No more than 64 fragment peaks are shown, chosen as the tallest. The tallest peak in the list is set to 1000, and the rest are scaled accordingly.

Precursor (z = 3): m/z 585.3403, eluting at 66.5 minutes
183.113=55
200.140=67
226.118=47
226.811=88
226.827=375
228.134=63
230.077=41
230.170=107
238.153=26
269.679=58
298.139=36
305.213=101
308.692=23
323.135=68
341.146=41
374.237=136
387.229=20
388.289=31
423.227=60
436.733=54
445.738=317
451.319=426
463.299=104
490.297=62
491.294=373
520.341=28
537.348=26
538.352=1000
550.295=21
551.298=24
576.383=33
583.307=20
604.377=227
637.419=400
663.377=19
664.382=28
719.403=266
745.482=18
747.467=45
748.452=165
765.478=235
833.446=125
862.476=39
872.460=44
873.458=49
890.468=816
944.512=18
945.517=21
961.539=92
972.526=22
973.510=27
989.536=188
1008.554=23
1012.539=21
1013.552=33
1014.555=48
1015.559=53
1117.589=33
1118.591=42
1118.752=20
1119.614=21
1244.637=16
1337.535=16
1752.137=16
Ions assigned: 451.319 y1 +K[TMTpro], 538.352 y2 +S, 269.679 y2^2, 637.419 y3 +V, 765.478 y4 +Q, 491.294 b1 +[TMTpro]-W, 604.377 b2 +I, 719.403 b3 +D, 833.446 b4 +N, 890.468 b5 +G, 989.536 b6 +V, 1117.589 b7 +Q, 520.341 y2-H2O, 747.467 y4-H2O, 748.452 y4-NH3, 374.237 y4-H2O^2, 872.460 b5-H2O, 463.299 a1, 576.383 a2, 862.476 a5, 961.539 a6, 200.140 int(VQ-CO), 228.134 int(VQ), 230.077 int(DN), 305.213 whole tag, 873.458 b5-H2O isotope, 1118.591 b7 isotope
Proposed sequence: [TMTpro]-WIDNGVQVSK[TMTpro]
ID confidence: confident, 99%
Other candidates: none
Mods: a TMTpro tag on the N-terminus and a TMTpro tag on K10; Formula: C67[13C]14H130N16[15N]4O22; Monoisotopic mass: 1753.0020 Da; Mass error: -1.6 ppm; Observed mass: 1752.999 Da; Stretches of unproven order: none

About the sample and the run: The digestion used trypsin. Recorded on Orbitrap Fusion Lumos.